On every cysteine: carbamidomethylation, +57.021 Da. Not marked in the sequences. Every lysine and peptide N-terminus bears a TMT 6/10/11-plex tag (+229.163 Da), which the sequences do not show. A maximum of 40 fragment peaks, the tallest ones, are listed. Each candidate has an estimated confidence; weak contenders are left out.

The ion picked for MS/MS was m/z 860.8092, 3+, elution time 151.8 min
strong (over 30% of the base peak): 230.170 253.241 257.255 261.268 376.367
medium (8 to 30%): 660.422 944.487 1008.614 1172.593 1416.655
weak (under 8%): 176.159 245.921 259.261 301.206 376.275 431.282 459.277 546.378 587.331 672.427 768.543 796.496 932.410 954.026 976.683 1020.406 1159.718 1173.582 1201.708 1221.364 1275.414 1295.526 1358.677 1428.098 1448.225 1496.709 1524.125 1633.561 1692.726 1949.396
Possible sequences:
  AGTQIEDIDEDFKNGLK (prob. 90%)
Modifications: only the fixed ones | Molecular formula: C105[13C]12H189N24[15N]3O37 | Share of listed intensity explained: 21% | Protein match: Calponin-homology (CH) domain-containing protein (MGAL_10B042695, A0A8B6EA34) | Species: Mytilus galloprovincialis | Observed mass: 2579.406 Da | Order not fixed by the main ion series: G2-T3, I5-D7, I8-D9, E10-D11, F12-K13, G15-L16
Fragment matches:
  376.275 y1+
  546.378 y3+
  660.422 y4+
  301.206 b1+
  459.277 b3+
  587.331 b4+
  944.487 b7+
  1172.593 b9+
  1416.655 b11+
  431.282 a3+
  230.170 whole tag

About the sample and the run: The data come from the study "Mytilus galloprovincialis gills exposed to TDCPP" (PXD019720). The biological material was derived from Mytilus galloprovincialis. Gill proteins extracted in urea/thiourea/CHAPS, pooled (4 gills), acetone-precipitated, reduced, alkylated, trypsin-digested, TMT6plex-labelled, high-pH reversed-phase fractionated (8 fractions); nanoLC-MS/MS on an LTQ Orbitrap Elite. Sample details: run type: fraction series; material: gills; mixed conditions: control, solvent control (acetone) and TDCPP 10 µg/L at 7 and 28 days; extract: high pH reversed-phase peptide fraction; fraction: fraction 4. Proteins were proteolysed with trypsin. Instrument = LTQ Orbitrap Elite.